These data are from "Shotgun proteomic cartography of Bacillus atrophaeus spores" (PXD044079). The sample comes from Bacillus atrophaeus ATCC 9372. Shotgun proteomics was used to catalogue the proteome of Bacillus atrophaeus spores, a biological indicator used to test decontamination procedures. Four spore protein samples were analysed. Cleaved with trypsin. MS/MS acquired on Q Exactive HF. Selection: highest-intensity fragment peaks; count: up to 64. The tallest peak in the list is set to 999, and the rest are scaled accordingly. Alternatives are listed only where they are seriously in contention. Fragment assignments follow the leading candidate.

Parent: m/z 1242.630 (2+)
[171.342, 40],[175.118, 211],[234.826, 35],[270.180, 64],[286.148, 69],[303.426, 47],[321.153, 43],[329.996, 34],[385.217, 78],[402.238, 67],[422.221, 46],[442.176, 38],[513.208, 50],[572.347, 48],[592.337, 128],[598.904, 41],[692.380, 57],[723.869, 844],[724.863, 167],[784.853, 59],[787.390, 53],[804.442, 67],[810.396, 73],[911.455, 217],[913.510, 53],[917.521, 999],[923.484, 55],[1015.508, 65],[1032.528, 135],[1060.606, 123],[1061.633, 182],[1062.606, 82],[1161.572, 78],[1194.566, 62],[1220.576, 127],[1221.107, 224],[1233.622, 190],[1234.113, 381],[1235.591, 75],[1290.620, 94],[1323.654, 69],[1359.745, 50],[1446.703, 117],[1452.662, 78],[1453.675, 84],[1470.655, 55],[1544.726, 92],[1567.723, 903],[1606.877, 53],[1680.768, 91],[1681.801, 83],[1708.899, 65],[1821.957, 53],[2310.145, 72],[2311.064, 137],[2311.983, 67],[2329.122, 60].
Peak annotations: y1 (175.12), y3 (402.24), y5 (572.35), y7 (804.44), y8 (917.52), y10 (1161.57), y11 (1290.62), y12²⁺ (723.87), y15²⁺ (911.46), b3 (270.18), b7 (810.40), b8 (923.48), b11 (1323.65), b13 (1567.72), b20 (2310.15), y2-NH3 (286.15), y3-NH3 (385.22), y9-NH3 (1015.51), y13-NH3 (1544.73), precursor-H2O²⁺ (1233.62), precursor-NH3²⁺ (1234.11)
Possible sequences: {"GVIYTEFIDREEDIMTGIVQR": "99%"}
Chemical formula: C109H174N28O36S
Calculated monoisotopic mass: 2483.2366 Da
Backbone bonds with an ion: 12 of 20
Protein's organism: Bacillus atrophaeus